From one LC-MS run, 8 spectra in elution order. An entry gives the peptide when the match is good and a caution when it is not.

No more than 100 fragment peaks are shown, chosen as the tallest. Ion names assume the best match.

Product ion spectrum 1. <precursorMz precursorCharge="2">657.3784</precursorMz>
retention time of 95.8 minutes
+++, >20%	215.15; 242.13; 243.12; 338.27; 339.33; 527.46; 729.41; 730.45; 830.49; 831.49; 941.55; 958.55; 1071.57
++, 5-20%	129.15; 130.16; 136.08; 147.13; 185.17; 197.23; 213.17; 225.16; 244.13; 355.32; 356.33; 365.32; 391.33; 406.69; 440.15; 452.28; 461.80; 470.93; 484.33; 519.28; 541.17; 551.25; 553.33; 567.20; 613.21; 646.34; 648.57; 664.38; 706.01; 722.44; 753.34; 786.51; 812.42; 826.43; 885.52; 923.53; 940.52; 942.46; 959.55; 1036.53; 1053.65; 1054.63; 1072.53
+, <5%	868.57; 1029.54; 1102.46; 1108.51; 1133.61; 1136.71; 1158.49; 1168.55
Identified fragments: y(1) +K (147.13) | y(3) +LM (391.33) | y(4) +Q (519.28) | y(6) +PI (729.41) | y(6)^2 (365.32) | y(7) +T (830.49) | y(8) +Q (958.55) | y(9) +L (1071.57) | b(2) +EI (243.12) | b(3) +L (356.33) | b(4) +Q (484.33) | b(8) (923.53) | b(9) +L (1036.53) | y(1)-H2O (129.15) | y(1)-NH3 (130.16) | y(7)-H2O (812.42) | y(8)-H2O (940.52) | y(8)-NH3 (941.55) | y(8)-H2O^2 (470.93) | y(9)-H2O (1053.65) | y(9)-H2O^2 (527.46) | b(2)-H2O (225.16) | b(3)-H2O (338.27) | b(6)-H2O (664.38) | a(2) (215.15) | precursor-H2O^2 (648.57) | y(6) 13C (730.45) | y(7) 13C (831.49) | y(8)-NH3 13C (942.46) | y(8) 13C (959.55) | y(9) 13C (1072.53)
Best hit: EILQTPIQLMK 0.50; EILQTPLQLMK 0.50
The I/L forms fit the peaks equally well.
Measured neutral mass: 1312.742 Da

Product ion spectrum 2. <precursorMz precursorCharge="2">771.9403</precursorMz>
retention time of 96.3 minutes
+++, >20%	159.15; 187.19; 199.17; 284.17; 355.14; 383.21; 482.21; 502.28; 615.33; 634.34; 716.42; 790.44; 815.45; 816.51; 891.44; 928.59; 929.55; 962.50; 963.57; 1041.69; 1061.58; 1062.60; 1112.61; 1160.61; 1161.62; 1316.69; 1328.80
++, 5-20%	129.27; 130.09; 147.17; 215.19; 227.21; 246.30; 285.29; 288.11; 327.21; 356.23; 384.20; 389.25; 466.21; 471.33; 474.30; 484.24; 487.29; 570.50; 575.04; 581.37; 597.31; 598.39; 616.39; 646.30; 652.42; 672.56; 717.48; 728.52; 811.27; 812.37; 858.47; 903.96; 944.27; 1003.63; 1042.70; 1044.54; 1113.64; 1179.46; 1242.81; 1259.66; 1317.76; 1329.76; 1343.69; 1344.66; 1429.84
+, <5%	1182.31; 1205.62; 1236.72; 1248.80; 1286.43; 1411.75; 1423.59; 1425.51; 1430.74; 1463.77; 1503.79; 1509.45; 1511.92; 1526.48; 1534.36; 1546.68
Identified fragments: y(1) +K (147.17) | y(8) (790.44) | y(9) +T (891.44) | y(10) +A (962.50) | y(11) +V (1061.58) | y(12) +V (1160.61) | y(13) +V (1259.66) | y(14) +G (1316.69) | y(15) +I (1429.84) | b(2) +(+42.01)-AI (227.21) | b(3) +G (284.17) | b(4) +V (383.21) | b(5) +V (482.21) | b(6) +V (581.37) | b(7) +A (652.42) | y(1)-NH3 (130.09) | y(2)-NH3 (187.19) | y(11)-NH3 (1044.54) | y(13)-NH3 (1242.81) | y(15)-H2O (1411.75) | a(2) (199.17) | y(6) or b(7)-H2O (634.34) | b(4) 13C (384.20) | y(10) 13C (963.57) | y(11) 13C (1062.60) | y(12) 13C (1161.62) | y(14) 13C (1317.76) | y(15) 13C (1430.74)
Best hit: (+42.01)-AIGVVVATGVSTEIGK 0.90
Modifications: acetylation on the N-terminus | Precursor error: -0.3 ppm | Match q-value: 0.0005 | Protein match: Calcium-transporting ATPase (atp2a1, Q642Z0) | Measured neutral mass: 1541.866 Da

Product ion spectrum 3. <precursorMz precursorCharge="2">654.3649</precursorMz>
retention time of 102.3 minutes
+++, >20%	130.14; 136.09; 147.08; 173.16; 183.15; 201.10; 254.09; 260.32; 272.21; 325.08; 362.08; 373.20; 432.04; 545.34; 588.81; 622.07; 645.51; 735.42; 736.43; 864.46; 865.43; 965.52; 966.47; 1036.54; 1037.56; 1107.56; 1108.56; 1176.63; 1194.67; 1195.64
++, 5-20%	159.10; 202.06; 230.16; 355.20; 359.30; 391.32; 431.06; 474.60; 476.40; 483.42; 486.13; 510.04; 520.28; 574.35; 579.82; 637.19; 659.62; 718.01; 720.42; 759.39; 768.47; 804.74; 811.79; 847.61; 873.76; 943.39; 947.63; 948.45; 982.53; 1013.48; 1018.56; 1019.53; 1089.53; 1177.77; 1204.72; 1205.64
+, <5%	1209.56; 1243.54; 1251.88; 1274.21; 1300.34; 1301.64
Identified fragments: y(1) +K (147.08) | y(2) +L (260.32) | y(3) +L (373.20) | y(4) +F (520.28) | y(6) +NT (735.42) | y(7) +E (864.46) | y(8) +T (965.52) | y(8)^2 (483.42) | y(9) +A (1036.54) | y(10) +A (1107.56) | y(11) +S (1194.67) | b(2) +LS (201.10) | b(3) +A (272.21) | y(1)-NH3 (130.14) | y(3)-H2O (355.20) | y(6)-H2O^2 (359.30) | y(8)-NH3 (948.45) | y(9)-H2O (1018.56) | y(10)-H2O (1089.53) | b(2)-H2O (183.15) | b(3)-H2O (254.09) | b(4)-H2O (325.08) | a(2) (173.16) | precursor-H2O^2 (645.51) | y(7) 13C (865.43) | y(8) 13C (966.47) | y(9) 13C (1037.56) | y(10) 13C (1108.56) | y(11) 13C (1195.64)
Best hit: LSAATENTFLLK 0.99
Modifications: none | Precursor error: +1.5 ppm | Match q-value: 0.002 | Protein match: Vitellogenin 2 (vtg2, Q1MTC4) | Measured neutral mass: 1306.715 Da

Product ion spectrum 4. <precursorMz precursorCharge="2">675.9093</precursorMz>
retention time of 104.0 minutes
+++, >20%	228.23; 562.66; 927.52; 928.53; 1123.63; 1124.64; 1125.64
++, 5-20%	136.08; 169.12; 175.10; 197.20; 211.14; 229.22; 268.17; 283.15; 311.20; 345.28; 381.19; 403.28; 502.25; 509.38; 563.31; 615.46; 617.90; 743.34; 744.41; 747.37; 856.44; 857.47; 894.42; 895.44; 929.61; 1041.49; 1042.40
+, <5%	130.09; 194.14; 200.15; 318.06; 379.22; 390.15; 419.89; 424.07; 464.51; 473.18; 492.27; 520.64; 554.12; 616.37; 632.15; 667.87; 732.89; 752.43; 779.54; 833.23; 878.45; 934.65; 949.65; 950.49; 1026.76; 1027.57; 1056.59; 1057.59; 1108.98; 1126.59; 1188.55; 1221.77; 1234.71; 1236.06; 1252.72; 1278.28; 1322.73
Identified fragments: y(1) +R (175.10) | y(3) +LD (403.28) | y(4) +V (502.25) | y(5) +L (615.46) | y(6) +Q (743.34) | y(7) +L (856.44) | y(8) +A (927.52) | y(10) +PV (1123.63) | y(10)^2 (562.66) | b(2) +VQ (228.23) | y(11)-NH3 (1234.71) | b(2)-NH3 (211.14) | a(2) (200.15) | y(5) 13C (616.37)
Best hit: VQPVALQLVLDR 0.99
Modifications: none | Precursor error: +0.7 ppm | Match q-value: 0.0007 | Measured neutral mass: 1349.804 Da

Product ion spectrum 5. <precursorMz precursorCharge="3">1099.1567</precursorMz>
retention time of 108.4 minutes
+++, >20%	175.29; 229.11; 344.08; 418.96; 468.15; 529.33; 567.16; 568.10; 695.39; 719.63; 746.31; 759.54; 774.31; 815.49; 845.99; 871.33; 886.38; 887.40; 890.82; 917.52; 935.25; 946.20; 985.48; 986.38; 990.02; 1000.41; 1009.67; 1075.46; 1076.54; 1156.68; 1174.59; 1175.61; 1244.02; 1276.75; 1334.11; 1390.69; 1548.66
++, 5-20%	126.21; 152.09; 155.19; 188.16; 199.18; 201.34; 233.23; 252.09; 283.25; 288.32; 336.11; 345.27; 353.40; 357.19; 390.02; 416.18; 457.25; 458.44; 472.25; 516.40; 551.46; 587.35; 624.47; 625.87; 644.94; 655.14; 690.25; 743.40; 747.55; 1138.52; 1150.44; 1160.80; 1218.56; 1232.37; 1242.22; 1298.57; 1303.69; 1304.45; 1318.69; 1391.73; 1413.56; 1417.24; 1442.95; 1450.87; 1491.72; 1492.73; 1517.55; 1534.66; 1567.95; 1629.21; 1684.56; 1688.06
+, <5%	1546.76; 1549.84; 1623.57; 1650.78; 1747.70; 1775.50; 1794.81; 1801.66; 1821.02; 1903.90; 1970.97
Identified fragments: y(1) +R (175.29) | y(2) +L (288.32) | y(3) +Q (416.18) | y(4) +I (529.33) | y(6) +DD (759.54) | y(8) +GT (917.52) | y(10) +GT (1075.46) | y(11) +V (1174.59) | y(12) +E (1303.69) | y(13) +S (1390.69) | y(14) +T (1491.72) | y(14)^2 (746.31) | y(15) +G (1548.66) | b(2) +DL (229.11) | b(3) +D (344.08) | b(4) +I (457.25) | b(7) +NED (815.49) | b(16) (1903.90) | y(9)-H2O (1000.41) | y(11)-H2O (1156.68) | y(11) 13C (1175.61) | y(13) 13C (1391.73) | y(15) 13C (1549.84)
Best hit: DLDINEDM(+15.99)GFYQC(+57.02)QGTSEVGTGTDDIQLR with an M+2 precursor 0.80
Measured neutral mass: 3294.448 Da (M+2 peak)

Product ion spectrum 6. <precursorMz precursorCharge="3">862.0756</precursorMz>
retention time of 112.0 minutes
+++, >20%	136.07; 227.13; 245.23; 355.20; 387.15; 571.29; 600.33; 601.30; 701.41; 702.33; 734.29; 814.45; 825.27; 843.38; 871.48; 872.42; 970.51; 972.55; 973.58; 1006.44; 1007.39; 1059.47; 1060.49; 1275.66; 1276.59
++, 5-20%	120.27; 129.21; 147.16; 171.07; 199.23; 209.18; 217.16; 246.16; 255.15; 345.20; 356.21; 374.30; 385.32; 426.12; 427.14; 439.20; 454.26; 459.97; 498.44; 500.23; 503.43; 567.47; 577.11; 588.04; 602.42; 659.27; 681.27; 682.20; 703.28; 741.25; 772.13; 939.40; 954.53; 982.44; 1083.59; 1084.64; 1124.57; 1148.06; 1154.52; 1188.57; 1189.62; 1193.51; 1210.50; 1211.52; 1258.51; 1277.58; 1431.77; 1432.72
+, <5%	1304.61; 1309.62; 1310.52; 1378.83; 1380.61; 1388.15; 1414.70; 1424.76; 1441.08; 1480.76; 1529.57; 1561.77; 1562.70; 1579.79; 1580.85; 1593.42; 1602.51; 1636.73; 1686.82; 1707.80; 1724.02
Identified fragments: y(1) +K (147.16) | y(2) +V (246.16) | y(3) +Q (374.30) | y(4) +E (503.43) | y(5) +P (600.33) | y(6) +T (701.41) | y(7) +L (814.45) | y(8) +G (871.48) | y(9) +T (972.55) | y(10) +S (1059.47) | y(11) +E (1188.57) | y(12) +S (1275.66) | y(14) +GV (1431.77) | b(5) (659.27) | b(7) +LA (843.38) | b(8) +Y (1006.44) | b(10) +FG (1210.50) | b(11) +V (1309.62) | y(1)-H2O (129.21) | y(14)-NH3 (1414.70) | y(15)-NH3 (1561.77) | b(2)-H2O (255.15) | b(7)-H2O (825.27) | y(9)-H2O or y(18)-H2O^2 (954.53) | immonium Y (136.07) | y(6) 13C (702.33) | y(8) 13C (872.42) | y(9) 13C (973.58) | b(8) 13C (1007.39) | y(11) 13C (1189.62) | b(10) 13C (1211.52) | y(12) 13C (1276.59) | b(11) 13C (1310.52) | y(15)-NH3 13C (1562.70)
Best hit: (+42.01)-ETPEC(+57.02)LAYFGVSESTGLTPEQVK 0.70
Measured neutral mass: 2583.205 Da

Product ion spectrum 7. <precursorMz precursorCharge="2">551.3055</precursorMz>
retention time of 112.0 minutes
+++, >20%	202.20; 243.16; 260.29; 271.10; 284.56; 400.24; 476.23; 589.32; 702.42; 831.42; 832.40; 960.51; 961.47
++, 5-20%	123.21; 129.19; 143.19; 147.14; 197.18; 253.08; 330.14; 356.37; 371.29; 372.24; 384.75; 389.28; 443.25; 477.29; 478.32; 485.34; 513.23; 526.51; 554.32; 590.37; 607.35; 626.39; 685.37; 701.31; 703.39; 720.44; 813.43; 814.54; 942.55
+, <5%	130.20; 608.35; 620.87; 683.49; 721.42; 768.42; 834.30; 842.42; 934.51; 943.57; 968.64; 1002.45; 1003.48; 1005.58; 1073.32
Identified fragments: y(1) +K (147.14) | y(2) +L (260.29) | y(3) +E (389.28) | y(4) +S (476.23) | y(5) +L (589.32) | y(6) +I (702.42) | y(7) +E (831.42) | y(8) +E (960.51) | b(2) +(+42.01)-VE (271.10) | b(3) +E (400.24) | b(4) +I (513.23) | b(5) +L (626.39) | b(7) +SE (842.42) | y(1)-H2O (129.19) | y(3)-H2O (371.29) | y(7)-H2O (813.43) | y(8)-H2O (942.55) | b(2)-H2O (253.08) | a(2) (243.16) | y(4) 13C (477.29) | y(5) 13C (590.37) | y(6) 13C (703.39) | y(7) 13C (832.40) | y(8) 13C (961.47)
Best hit: (+42.01)-VEEILSELK 0.85
Modifications: acetylation on the N-terminus | Precursor error: -0.1 ppm | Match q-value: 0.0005 | Protein match: Apolipoprotein Bb, tandem duplicate 1 isoform X1 (apobb.1, A0A8M2B7H0) | Measured neutral mass: 1100.596 Da

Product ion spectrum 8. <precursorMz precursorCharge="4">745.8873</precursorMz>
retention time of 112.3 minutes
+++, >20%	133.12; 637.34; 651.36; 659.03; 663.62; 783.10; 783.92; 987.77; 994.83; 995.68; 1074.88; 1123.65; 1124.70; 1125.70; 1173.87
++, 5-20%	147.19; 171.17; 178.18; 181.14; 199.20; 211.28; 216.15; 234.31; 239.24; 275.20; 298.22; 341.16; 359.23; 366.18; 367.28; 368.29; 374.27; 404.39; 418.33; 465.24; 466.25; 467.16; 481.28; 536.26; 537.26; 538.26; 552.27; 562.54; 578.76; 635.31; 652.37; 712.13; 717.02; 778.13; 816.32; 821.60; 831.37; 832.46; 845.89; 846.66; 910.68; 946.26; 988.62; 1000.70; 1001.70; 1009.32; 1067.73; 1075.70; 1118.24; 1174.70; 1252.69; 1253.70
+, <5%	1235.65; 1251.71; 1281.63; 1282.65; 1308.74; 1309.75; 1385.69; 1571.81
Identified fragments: y(1) +K (147.19) | y(2) +S (234.31) | y(4) +AI (418.33) | y(9)^2 (481.28) | y(12) +PIH (1308.74) | y(15)^2 +LLR (845.89) | y(16)^2 +E (910.68) | y(17)^2 +A (946.26) | y(18)^2 +P (994.83) | y(18)^3 (663.62) | y(20)^2 +TC(+57.02) (1124.70) | y(21)^2 +P (1173.87) | y(21)^3 (783.10) | b(2) +(+42.01)-YC(+57.02) (366.18) | b(3) +V (465.24) | b(4) +A (536.26) | b(5) +V (635.31) | y(2)-H2O (216.15) | b(12)-H2O (1385.69) | a(1) (178.18) | y(19)^3 or b(18)^3 (717.02) | y(19)^2 or b(18)^2 (1074.88) | b(4) 13C (537.26) | y(12) 13C (1309.75)
Best hit: (+42.01)-YC(+57.02)VAVPTC(+57.02)PAELLRPIHEIATEAISK 0.85
Modifications: acetylation on the N-terminus, carbamidomethylation on C2 and carbamidomethylation on C8 | Precursor error: +0.1 ppm | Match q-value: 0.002 | Measured neutral mass: 2979.520 Da

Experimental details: Source organism: Danio rerio. Conditions of this sample: material: extracellular vesicles. Cleavage enzyme: trypsin. The instrument was LTQ Orbitrap, and the fragmentation method was HCD. Low-resolution MS/MS; allow 0.5 m/z on fragment masses.